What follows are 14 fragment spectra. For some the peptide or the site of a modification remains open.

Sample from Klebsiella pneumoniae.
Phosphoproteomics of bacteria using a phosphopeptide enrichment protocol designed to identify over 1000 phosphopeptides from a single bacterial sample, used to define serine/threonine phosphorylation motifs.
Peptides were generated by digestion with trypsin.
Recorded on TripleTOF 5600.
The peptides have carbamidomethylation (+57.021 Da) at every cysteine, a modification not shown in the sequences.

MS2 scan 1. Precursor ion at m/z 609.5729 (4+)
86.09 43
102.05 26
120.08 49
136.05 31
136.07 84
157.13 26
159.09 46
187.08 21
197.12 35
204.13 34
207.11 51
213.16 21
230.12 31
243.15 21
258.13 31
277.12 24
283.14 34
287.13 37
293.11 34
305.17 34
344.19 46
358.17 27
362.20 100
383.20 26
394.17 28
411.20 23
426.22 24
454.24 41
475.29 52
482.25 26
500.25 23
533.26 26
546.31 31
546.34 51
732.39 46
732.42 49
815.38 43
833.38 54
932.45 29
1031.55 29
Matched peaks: 362.20: y4; 475.29: y5 +I; 546.31: y6 +A; 732.39: y7 +W; 287.13: b3 +TQG; 358.17: b4 +A; 500.25: b6 +AA; 833.38: b9 +FEG; 932.45: b10 +V; 344.19: y4-H2O; 411.20: b5-H2O; 815.38: b9-H2O; 454.24: int PVWA
ID: TQGAAAFEGVVIAYEPVWAIGTGK
P(correct): 90%
Also possible: nothing close
Precursor error: +3.8 ppm
Intensity explained: 37%
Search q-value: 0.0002

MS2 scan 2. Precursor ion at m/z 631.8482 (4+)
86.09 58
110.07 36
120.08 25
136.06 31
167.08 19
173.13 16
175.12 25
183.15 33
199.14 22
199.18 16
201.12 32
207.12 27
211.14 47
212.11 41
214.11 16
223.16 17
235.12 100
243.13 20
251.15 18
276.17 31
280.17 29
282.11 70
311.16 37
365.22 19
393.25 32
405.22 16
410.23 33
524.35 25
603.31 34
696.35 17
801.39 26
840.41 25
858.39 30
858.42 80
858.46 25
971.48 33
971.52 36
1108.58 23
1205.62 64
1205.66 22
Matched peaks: 175.12: y1 +R; 276.17: y2 +T; 405.22: y3 +E; 801.39: y7; 858.42: y8 +G; 971.48: y9 +I; 1205.62: y11 +PH; 603.31: y11++; 696.35: y6-H2O; 840.41: y8-H2O; 282.11: b3-H2O; 524.35: int PLLSL; 86.09: immonium L/I
ID: DSPLLSLPNVVALPHIGSATHETR
P(correct): 90%
Also possible: nothing close
Precursor error: +7.6 ppm
Intensity explained: 39%
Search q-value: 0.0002

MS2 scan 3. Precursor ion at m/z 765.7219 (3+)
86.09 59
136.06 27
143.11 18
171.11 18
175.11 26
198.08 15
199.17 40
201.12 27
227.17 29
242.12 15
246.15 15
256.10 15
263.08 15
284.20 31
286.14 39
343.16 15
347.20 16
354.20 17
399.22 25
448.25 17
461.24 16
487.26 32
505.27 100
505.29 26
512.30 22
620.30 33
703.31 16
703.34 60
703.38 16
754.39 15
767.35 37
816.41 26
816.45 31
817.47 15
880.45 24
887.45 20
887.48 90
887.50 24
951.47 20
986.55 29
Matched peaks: 347.20: y3 +TAR; 448.25: y4 +T; 505.27: y5 +G; 620.30: y6 +D; 951.47: y9 +AIM(+15.99); 284.20: b3 +IIG; 512.30: b5 +ID; 487.26: y5-H2O; 703.34: y7-CH4SO; 399.22: int IGID
ID: IIGIDLGTTNSCVAIM(+15.99)DGTTAR
P(correct): 90%
Also possible: nothing close
Precursor error: +8.4 ppm
Intensity explained: 31%
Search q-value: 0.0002

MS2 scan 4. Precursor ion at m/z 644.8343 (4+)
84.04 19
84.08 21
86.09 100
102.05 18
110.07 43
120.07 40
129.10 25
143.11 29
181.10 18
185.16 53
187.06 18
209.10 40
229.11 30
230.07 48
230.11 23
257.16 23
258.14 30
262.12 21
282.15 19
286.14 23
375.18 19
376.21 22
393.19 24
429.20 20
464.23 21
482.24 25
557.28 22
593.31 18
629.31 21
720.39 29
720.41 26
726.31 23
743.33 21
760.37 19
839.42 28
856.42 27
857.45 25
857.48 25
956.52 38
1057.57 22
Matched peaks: 720.39: y7; 857.45: y8 +H; 956.52: y9 +V; 1057.57: y10 +T; 760.37: b7; 743.33: b7-NH3; 856.42: b8-NH3
ID: VINDNFGIVEGLM(+15.99)TTVHATTATQK
P(correct): 90%
Also possible: nothing close
Precursor error: +5.0 ppm
Intensity explained: 16%
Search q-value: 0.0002

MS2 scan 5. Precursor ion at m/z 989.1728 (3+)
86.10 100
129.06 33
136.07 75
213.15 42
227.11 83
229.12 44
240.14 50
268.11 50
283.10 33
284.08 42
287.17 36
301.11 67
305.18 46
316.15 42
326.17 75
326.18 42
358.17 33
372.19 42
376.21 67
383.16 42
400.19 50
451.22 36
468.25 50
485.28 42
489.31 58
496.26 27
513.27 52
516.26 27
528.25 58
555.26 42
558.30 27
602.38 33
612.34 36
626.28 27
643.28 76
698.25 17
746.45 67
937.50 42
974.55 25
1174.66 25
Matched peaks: 305.18: y3 +GTK; 376.21: y4 +A; 489.31: y5 +L; 602.38: y6 +L; 746.45: y8 +GS; 974.55: y10 +DI; 1174.66: y12 +SL; 513.27: b5; 612.34: b6 +V; 937.50: b9 +PEV; 287.17: y3-H2O; 301.11: int QGD; 316.15: int SLD; 326.17: int VPE; 400.19: int VQGD; 528.25: int PEVMA; 643.28: int PEVMAD; 86.10: immonium L/I
ID: IVQGDVPEVMADCTIYSLDIGSLLAGTK
P(correct): 90%
Also possible: nothing close
Precursor error: +4.8 ppm
Intensity explained: 51%
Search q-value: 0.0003

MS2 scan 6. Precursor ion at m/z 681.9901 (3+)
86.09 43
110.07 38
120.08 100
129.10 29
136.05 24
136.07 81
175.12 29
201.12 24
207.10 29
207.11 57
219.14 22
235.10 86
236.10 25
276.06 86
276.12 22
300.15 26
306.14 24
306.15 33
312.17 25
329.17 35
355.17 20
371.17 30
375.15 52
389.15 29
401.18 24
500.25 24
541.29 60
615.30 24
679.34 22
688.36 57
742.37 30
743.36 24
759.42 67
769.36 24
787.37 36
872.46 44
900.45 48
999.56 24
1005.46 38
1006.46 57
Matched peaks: 175.12: y1 +R; 312.17: y2 +H; 541.29: y5 +GTA; 688.36: y6 +F; 1005.46: y9 +MDA; 235.10: b2 +YA; 306.15: b3 +A; 742.37: y7-NH3; 207.11: a2; 389.15: int LCD
ID: YAALCDVFVMDAFGTAHR
P(correct): 90%
Also possible: nothing close
Precursor error: +6.9 ppm
Intensity explained: 28%
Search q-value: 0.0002

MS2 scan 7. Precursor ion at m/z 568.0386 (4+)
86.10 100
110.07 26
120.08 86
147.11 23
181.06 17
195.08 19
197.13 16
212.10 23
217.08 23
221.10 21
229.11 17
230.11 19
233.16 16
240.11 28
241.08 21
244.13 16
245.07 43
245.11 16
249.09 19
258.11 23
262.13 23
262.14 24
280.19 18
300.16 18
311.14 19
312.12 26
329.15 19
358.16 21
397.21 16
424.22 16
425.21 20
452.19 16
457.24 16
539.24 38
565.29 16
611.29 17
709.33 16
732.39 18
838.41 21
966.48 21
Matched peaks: 262.14: y2 +DK; 732.39: y6; 258.11: b2 +QE; 329.15: b3 +A; 244.13: y2-H2O; 245.11: y2-NH3; 241.08: b2-NH3; 311.14: b3-H2O; 312.12: b3-NH3; 424.22: b4-H2O; 425.21: b4-NH3; 539.24: b5-H2O; 300.16: int AID; 358.16: int IDE; 452.19: int EQHG; 86.10: immonium L/I; 110.07: immonium H; 120.08: immonium F
ID: QEAIDAVEQHGIVFIDEIDK
P(correct): 60%
Also possible: nothing close

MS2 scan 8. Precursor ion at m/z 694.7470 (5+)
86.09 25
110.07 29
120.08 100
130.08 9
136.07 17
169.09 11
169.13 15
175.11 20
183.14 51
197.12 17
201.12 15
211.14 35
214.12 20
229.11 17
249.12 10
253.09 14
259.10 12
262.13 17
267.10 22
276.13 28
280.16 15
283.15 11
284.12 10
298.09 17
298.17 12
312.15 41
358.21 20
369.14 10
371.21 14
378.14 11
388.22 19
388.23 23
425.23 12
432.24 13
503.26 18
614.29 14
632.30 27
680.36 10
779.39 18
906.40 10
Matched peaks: 388.23: y3 +NVR; 503.26: y4 +D; 632.30: y5 +E; 214.12: b2 +VN; 371.21: y3-NH3; 614.29: y5-H2O; 86.09: immonium L/I
ID: VNPLSPVDLVIDHSVTVDRFGDDEAFEDNVR
P(correct): 60%
Also possible: nothing close

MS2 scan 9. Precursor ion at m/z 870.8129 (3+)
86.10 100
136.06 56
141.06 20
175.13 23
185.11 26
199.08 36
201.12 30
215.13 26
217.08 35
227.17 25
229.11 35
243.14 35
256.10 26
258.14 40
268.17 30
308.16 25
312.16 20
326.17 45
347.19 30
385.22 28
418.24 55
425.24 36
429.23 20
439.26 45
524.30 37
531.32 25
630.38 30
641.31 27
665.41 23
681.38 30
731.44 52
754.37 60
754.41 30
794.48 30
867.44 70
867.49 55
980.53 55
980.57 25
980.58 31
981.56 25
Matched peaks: 347.19: y3 +AEK; 531.32: y5 +LA; 630.38: y6 +V; 731.44: y7 +T; 754.37: b8; 867.44: b9 +L; 980.53: b10 +L; 258.14: y2-H2O; 425.24: b9-H2O++; 243.14: int GGK; 326.17: int PDL; 86.10: immonium L/I
ID: DAGGKPDLLLIATGSEVEITVLAAEK
P(correct): 45%
Also possible: DAGGKPDLILIATGSEVEITVLAAEK (45%)
Leucine and isoleucine cannot be told apart here.

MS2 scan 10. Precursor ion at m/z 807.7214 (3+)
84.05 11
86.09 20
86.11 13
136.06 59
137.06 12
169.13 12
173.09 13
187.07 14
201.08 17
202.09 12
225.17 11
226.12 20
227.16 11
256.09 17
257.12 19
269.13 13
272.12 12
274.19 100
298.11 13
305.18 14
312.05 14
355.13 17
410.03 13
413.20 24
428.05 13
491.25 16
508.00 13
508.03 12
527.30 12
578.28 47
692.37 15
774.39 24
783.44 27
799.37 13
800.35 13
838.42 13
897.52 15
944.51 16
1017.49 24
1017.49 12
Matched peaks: 305.18: y3 +SAK; 491.25: y5 +GE; 578.28: y6 +S; 272.12: b3 +AEA; 799.37: b9; 944.51: y10-CH4SO; 838.42: y17-H2O++; 173.09: a2; 84.05: immonium E-H2O; 86.09: immonium L/I
ID: AEAGDVANAILDGTDAVM(+15.99)LSGESAK
P(correct): 60%
Also possible: nothing close

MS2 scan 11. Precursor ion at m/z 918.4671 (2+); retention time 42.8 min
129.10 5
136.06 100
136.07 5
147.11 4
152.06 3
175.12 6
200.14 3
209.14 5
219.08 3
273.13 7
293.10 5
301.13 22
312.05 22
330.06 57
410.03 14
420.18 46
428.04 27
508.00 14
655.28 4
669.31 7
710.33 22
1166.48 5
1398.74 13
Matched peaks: 147.11: y1 +K; 1398.74: y13; 301.13: b2 +HY; 1166.48: b10; 129.10: y1-H2O; 420.18: b3-H2O; 273.13: a2
ID: HYHPEDATTNPSLLLK
P(correct): 90%
Also possible: nothing close
Precursor error: -0.9 ppm
Intensity explained: 25%
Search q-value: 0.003

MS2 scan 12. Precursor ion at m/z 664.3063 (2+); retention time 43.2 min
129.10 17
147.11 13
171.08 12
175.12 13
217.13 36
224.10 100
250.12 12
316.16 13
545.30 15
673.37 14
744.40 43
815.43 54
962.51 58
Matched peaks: 175.12: y1 +R; 545.30: y5; 673.37: y6 +Q; 744.40: y7 +A; 815.43: y8 +A; 962.51: y9 +F; 171.08: b2-H3PO4; 316.16: int PFA
ID: ST(+79.97)PFAAQVAAER
P(correct): 65%
Also possible: S(+79.97)TPFAAQVAAER (35%)
The site of the modification is ambiguous.

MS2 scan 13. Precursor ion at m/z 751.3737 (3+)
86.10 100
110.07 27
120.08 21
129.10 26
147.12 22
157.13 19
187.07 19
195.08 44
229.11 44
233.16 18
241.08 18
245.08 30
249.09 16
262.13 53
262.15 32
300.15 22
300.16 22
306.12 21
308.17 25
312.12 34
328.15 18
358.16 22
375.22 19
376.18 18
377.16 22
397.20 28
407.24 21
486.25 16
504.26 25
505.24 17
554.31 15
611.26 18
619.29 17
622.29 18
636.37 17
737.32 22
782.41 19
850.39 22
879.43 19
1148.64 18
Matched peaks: 147.12: y1 +K; 375.22: y3 +ID; 504.26: y4 +E; 619.29: y5 +D; 879.43: y7 +FI; 1148.64: y10 +GIV; 241.08: b2 +(-17.03)-QE; 312.12: b3 +A; 611.26: b6 +IDA; 129.10: y1-H2O; 486.25: y4-H2O; 358.16: int IDE; 376.18: int FID; 407.24: int HGIV; 86.10: immonium L/I; 110.07: immonium H; 120.08: immonium F
ID: (-17.03)-QEAIDAVEQHGIVFIDEIDK
P(correct): 90%
Also possible: nothing close
Precursor error: -0.7 ppm
Intensity explained: 44%
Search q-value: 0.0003

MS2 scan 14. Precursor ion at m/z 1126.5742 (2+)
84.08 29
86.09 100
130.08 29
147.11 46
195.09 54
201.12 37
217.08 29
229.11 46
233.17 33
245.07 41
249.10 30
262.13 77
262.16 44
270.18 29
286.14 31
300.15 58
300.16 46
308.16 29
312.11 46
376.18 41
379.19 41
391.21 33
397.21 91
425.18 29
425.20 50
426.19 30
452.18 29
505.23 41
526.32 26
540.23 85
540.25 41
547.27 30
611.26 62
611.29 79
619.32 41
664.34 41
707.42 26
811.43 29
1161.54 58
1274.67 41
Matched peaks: 425.20: b4; 540.23: b5 +D; 611.26: b6 +A; 1161.54: b11; 397.21: a4; 84.08: immonium K-NH3
ID: (-17.03)-QEAIDAVEQHGIVFIDEIDK
P(correct): 60%
Also possible: nothing close